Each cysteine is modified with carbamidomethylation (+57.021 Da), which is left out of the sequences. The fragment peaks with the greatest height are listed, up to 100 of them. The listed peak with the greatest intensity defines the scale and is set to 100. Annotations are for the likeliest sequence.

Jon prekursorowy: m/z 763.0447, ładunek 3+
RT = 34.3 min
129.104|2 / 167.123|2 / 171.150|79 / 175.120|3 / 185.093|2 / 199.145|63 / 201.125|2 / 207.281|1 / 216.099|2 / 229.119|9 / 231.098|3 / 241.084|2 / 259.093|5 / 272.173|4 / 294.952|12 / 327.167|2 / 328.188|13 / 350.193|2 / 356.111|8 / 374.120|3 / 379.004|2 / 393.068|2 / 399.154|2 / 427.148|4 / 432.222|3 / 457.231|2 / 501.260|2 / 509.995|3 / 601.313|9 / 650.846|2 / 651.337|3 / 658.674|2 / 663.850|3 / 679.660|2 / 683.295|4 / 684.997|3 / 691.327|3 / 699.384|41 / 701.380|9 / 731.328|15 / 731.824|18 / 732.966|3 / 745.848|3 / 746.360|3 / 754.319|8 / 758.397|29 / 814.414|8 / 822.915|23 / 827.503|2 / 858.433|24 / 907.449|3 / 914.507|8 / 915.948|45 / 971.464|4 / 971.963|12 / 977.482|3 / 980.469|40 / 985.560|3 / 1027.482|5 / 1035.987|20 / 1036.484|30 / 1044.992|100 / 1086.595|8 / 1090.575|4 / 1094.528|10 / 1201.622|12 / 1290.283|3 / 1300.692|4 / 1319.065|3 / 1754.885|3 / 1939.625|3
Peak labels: 171.150 a2+, 175.120 y1+, 199.145 b2+, 201.125 int TV, 216.099 int NT, 229.119 int VE, 231.098 int EE-CO, 241.084 int EE-H2O, 259.093 int EE, 328.188 b3+, 350.193 y6++, 356.111 int EED-H2O, 374.120 int EED, 432.222 y3+, 457.231 b4+, 601.313 y11++, 650.846 y12++, 699.384 y6+, 701.380 y13++, 758.397 y14++, 822.915 y15++, 858.433 y16++, 914.507 y8+, 915.948 y17++, 971.464 y18-H2O++, 971.963 y18-NH3++, 980.469 y18++, 1035.987 y19-H2O++, 1036.484 y19-NH3++, 1044.992 y19++, 1086.595 y10+, 1094.528 y20++, 1201.622 y11+, 1300.692 y12+
Match: VVEEDAENTVDTASKPGLQER (prob. 0.99)
PTMs: none; Monoisotopic mass: 2286.0975 Da; Mass error: +6.4 ppm; Intensity explained: 81%; Bonds covered: 15 of 20; Protein: Tubby-related protein 3 (TULP3, O75386); Species: Homo sapiens; Stretches of unproven order: T12-A13, S14-K15, P16-L18, Q19-E20

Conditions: Sample from Homo sapiens. Fragmentation | HCD.